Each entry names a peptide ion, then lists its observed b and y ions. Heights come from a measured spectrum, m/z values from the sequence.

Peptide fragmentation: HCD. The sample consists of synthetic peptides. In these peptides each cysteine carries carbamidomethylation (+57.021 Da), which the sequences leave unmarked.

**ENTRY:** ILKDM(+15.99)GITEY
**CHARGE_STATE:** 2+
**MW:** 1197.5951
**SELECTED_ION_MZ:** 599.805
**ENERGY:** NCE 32
# ProductMz,intensity (%),assignment
182.081,100,y1
227.175,10,b2
311.124,5,y2
412.171,5,y3
444.747,3,b8++
470.297,4,b4
509.268,2,b9++
525.255,2,y4
543.263,4,y9++
617.333,4,b5
674.354,13,b6
787.438,14,b7
888.486,6,b8
972.434,17,y8
1017.529,8,b9
1085.518,7,y9

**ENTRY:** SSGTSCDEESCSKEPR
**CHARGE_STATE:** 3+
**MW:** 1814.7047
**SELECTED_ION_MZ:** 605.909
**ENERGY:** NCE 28
# ProductMz,intensity (%),assignment
175.071,24,b2
272.172,28,y2
333.140,10,b4
561.248,10,y9++
618.762,21,y10++
698.777,42,y11++
742.293,76,y12++
792.817,24,y13++
821.328,100,y14++
864.844,8,y15++

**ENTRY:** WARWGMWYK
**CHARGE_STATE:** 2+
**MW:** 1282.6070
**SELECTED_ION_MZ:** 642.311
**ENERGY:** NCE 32
# ProductMz,intensity (%),assignment
147.113,100,y1
310.176,50,y2
414.225,9,b3
487.726,8,b7++
496.255,14,y3
788.366,54,b6
974.445,65,b7
1137.509,33,b8

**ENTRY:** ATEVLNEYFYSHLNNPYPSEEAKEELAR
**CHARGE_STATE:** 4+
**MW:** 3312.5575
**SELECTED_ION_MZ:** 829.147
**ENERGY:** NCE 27
# ProductMz,intensity (%),assignment
173.092,31,b2
175.119,9,y1
302.135,75,b3
373.214,21,y6++
401.203,55,b4
408.732,5,y7++
473.254,7,y8++
488.283,9,y4
514.287,8,b5
581.291,7,y10++
617.325,22,y5
629.817,92,y11++
666.329,7,y17+++
695.340,10,y18+++
711.349,8,y12++
745.420,13,y6
749.694,15,y19+++
757.373,15,b7
759.875,38,y13++
798.717,15,y20+++
816.457,18,y7
816.897,10,y14++
853.071,36,y21+++
873.918,17,y15++
896.086,19,y22+++
898.418,9,b15++
930.460,14,y16++
934.100,50,y23+++
971.794,46,y24+++
998.990,8,y17++
1004.817,15,y25+++
1042.506,22,y18++
1047.832,9,y26+++
1124.037,16,y19++
1161.575,11,y10
1197.572,15,y20++
1258.627,100,y11
1279.103,9,y21++

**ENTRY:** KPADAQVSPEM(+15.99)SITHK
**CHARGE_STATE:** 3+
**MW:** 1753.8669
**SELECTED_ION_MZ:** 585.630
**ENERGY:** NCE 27
# ProductMz,intensity (%),assignment
147.113,14,y1
226.155,4,b2
284.172,3,y2
306.161,16,b6++
355.695,14,b7++
366.689,5,y6++
385.219,11,y3
399.211,34,b8++
412.219,4,b4
447.738,13,b9++
479.737,100,y8++
483.256,4,b5
523.253,31,y9++
585.336,98,y5
585.777,84,b11++
611.315,60,b6
710.383,49,b7
732.371,16,y6
765.367,4,y14++
797.415,54,b8
804.888,6,b15++
813.893,29,y15++
861.413,10,y7
894.468,15,b9
958.466,81,y8
1023.511,5,b10
1045.498,19,y9
1144.567,4,y10

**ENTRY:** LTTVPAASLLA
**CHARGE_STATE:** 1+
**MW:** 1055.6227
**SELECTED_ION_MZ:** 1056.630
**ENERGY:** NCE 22
# ProductMz,intensity (%),assignment
316.187,1,b3
415.255,6,b4
512.308,1,b5
583.345,5,b6
642.382,100,y7
654.382,13,b7
741.414,12,b8
842.498,3,y9
854.498,25,b9
967.582,26,b10